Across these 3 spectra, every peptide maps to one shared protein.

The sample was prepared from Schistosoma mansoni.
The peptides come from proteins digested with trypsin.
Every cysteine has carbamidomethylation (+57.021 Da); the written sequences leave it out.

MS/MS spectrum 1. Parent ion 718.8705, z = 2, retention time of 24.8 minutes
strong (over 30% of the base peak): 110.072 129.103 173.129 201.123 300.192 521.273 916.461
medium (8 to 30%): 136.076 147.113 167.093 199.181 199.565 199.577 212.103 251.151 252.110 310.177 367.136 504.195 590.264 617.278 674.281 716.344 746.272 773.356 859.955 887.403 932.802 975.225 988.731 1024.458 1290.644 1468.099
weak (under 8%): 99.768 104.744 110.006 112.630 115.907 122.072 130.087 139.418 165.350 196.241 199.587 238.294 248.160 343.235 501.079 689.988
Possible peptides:
#1 SLVIHNHDPNYK - very high
Peak annotations:
ion	m/z
immonium H	110.072
y1-18	129.103
y1-17	130.087
immonium Y	136.076
y1	147.113
a2	173.129
b2	201.123
int(PN)	212.103
int(IH)	251.151
int(HN)	252.110
b3	300.192
y2	310.177
int(NHD)	367.136
int(HNHD)	504.195
y4	521.273
y6	773.356
y7	887.403
b8	916.461
y8	1024.458

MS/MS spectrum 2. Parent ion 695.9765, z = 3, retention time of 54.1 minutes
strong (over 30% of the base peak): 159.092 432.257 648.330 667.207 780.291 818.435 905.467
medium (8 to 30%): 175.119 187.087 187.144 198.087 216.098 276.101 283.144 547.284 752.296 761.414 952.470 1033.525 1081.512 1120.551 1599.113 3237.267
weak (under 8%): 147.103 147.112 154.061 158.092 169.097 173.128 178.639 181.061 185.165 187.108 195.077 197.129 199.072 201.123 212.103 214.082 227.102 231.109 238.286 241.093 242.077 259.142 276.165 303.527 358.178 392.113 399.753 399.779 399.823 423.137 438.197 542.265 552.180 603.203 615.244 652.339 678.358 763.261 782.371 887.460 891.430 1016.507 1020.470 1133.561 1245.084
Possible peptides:
#1 M[Oxidation]QM[Oxidation]EDIWSQSGLTDGVTR - very high
Peak annotations:
ion	m/z
y1-17	158.092
immonium W	159.092
int(VT-28)	173.128
y1	175.119
int(SQ-18)	198.087
int(VT)	201.123
b2-64	212.103
int(SQ)	216.098
y2-17	259.142
b2	276.101
y2	276.165
int(M[Oxidation]ED)	392.113
b3	423.137
y4	432.257
y5	547.284
b4	552.180
b5-64	603.203
y6	648.330
b5	667.207
a6	752.296
y7	761.414
b6-17	763.261
b6	780.291
y8	818.435
y9-18	887.460
y9	905.467
y10-17	1016.507
y10	1033.525
y11	1120.551

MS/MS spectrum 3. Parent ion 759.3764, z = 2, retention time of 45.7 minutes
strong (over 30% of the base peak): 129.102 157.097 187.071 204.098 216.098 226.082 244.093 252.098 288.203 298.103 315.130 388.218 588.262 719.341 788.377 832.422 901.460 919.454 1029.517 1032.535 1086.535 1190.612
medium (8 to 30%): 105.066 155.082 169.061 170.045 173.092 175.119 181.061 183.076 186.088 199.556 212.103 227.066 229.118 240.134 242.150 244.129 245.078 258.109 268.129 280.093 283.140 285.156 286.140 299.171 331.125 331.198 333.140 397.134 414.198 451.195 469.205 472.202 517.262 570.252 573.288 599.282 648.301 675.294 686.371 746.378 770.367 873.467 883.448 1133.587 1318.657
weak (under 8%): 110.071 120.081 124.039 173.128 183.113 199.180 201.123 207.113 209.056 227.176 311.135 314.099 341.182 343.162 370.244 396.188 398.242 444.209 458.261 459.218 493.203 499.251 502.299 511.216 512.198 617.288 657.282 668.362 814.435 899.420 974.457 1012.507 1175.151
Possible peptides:
#1 SQDKESLLQGVENA - very high
Peak annotations:
ion	m/z
y2-18	186.088
y2-17	187.071
y2	204.098
b2	216.098
int(GVE-18)	268.129
int(QGV)	285.156
int(GVE)	286.140
int(LQG)	299.171
b3-17	314.099
y3-18	315.130
b3	331.125
y3	333.140
int(VEN)	343.162
int(LQGV)	398.242
y4-18	414.198
int(KESL)	458.261
b4	459.218
y5-17	472.202
b5-18	570.252
b5	588.262
y6-18	599.282
y6	617.288
b6-18	657.282
b6	675.294
b7-18	770.367
b7	788.377
a8	873.467
b8-18	883.448
b8	901.460
b9	1029.517
b10	1086.535

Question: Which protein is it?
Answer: Putative lung seven transmembrane receptor (A0A3Q0KSQ0).

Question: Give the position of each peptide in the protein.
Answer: SLVIHNHDPNYK (104-115), MQMEDIWSQSGLTDGVTR (580-597), SQDKESLLQGVENA (617-630).

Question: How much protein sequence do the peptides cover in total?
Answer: The protein has 630 residues and they cover 44 of them (7%).